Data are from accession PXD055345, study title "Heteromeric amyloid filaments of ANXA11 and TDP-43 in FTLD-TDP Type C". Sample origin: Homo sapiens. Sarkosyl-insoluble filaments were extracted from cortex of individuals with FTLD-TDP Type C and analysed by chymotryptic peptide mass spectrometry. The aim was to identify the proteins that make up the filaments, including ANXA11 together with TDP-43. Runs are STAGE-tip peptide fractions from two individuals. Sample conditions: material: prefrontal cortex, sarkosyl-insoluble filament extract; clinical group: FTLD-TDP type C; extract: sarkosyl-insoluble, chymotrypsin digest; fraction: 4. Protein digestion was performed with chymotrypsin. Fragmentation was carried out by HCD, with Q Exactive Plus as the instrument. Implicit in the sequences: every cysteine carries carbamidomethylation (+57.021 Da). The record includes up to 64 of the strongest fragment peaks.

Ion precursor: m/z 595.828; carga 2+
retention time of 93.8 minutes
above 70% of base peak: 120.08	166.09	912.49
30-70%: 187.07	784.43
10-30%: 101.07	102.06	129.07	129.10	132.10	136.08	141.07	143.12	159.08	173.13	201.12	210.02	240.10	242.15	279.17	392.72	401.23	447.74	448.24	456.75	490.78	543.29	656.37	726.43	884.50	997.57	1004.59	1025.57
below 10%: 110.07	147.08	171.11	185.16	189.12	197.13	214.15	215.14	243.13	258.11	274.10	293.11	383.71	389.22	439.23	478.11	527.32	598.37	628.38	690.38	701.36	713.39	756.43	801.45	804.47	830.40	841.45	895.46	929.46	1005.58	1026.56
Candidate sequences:
1) ADSLRLQQLF (secure, 99%)
Molecular formula: C53H87N15O16
Cleavages seen: 8 of 9
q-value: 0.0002
Protein: Spectrin alpha chain, non-erythrocytic 1 (SPTAN1, Q13813)
Fragment matches: 101.07 [imm(Q)], 120.08 [imm(F)], 159.08 [a2], 166.09 [y1], 173.13 [internal-SL-CO], 187.07 [b2], 201.12 [internal-SL], 214.15 [internal-LQ-CO], 242.15 [internal-LQ], 274.10 [b3], 279.17 [y2], 383.71 [b7-H2O++], 389.22 [y3-H2O], 392.72 [b7++], 447.74 [b8-H2O++], 448.24 [b8-NH3++], 456.75 [b8++], 543.29 [b5], 628.38 [a6], 656.37 [b6], 756.43 [a7], 784.43 [b7], 804.47 [y6], 884.50 [a8], 895.46 [b8-NH3], 912.49 [b8], 997.57 [a9], 1004.59 [y8], 1025.57 [b9]